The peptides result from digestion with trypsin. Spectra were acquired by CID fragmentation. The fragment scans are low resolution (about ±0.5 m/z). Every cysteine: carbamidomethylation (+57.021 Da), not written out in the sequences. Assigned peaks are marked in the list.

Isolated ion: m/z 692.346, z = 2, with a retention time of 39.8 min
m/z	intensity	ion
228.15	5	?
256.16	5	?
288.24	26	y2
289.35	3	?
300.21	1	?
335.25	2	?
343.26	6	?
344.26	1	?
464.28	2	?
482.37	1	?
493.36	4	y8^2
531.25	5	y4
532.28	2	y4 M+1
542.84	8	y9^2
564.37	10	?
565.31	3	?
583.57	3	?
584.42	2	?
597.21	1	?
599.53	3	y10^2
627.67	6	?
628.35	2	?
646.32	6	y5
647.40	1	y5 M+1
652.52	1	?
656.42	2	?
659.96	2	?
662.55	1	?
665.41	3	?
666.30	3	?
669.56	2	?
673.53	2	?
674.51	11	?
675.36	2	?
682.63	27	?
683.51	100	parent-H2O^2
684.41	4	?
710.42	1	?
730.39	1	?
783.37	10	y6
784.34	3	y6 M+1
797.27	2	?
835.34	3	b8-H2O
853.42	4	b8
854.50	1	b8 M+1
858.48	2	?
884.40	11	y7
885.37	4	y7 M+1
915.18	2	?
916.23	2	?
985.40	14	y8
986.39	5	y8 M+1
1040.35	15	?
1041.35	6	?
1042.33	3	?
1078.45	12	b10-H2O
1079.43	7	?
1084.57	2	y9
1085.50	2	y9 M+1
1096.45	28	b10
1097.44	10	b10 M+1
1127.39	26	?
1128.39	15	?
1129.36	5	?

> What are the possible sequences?
EGIVTTHDQDLR [high, 99%]

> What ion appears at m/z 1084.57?
That peak, m/z 1084.57, is y9: the last 9 residues (VTTHDQDLR), charge 1+.

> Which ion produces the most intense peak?
The peak at m/z 683.51 is parent-H2O^2: the whole peptide after loss of water.